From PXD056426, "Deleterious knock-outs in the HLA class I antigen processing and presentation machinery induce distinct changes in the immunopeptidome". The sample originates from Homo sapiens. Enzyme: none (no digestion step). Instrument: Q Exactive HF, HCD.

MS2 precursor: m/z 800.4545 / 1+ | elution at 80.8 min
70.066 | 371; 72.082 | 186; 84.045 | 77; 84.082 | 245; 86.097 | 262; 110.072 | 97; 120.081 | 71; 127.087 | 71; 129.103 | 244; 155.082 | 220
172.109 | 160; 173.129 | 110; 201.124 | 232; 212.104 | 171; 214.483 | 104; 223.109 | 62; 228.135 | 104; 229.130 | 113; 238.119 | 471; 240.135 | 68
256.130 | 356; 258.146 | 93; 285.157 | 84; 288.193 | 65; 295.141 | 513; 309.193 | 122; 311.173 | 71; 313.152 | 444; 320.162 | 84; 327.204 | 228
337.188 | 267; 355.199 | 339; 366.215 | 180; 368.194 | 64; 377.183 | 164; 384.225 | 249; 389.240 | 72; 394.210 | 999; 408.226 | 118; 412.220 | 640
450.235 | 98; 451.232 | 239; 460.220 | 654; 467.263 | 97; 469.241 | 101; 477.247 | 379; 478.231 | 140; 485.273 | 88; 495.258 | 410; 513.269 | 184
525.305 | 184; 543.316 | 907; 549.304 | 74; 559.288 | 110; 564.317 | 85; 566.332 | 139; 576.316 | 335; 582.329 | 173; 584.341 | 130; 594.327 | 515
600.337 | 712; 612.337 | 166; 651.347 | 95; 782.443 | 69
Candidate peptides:
1. SLGPGTVGI [0.99]
Chemical formula: C35H61N9O12
Monoisotopic mass: 799.4440 Da
Protein match: Gamma-secretase subunit APH-1B (APH1B, Q8WW43)
Observed mass: 799.447 Da
Residues the ladder does not order: S1-L2, G8-I9
Marked peaks: 288.193 -> y3, 389.240 -> y4, 543.316 -> y6, 600.337 -> y7, 201.124 -> b2, 258.146 -> b3, 355.199 -> b4, 412.220 -> b5, 513.269 -> b6, 612.337 -> b7, 525.305 -> y6-18, 582.329 -> y7-18, 337.188 -> b4-18, 394.210 -> b5-18, 495.258 -> b6-18, 594.327 -> b7-18, 651.347 -> b8-18, 173.129 -> a2, 327.204 -> a4, 384.225 -> a5, 485.273 -> a6, 584.341 -> a7, 782.443 -> precursor-18, 127.087 -> internal GP-28, 155.082 -> internal GP, 212.104 -> internal GPG, 238.119 -> internal PGT-18, 256.130 -> internal PGT, 313.152 -> internal GPGT, 70.066 -> immonium P, 72.082 -> immonium V, 86.097 -> immonium L/I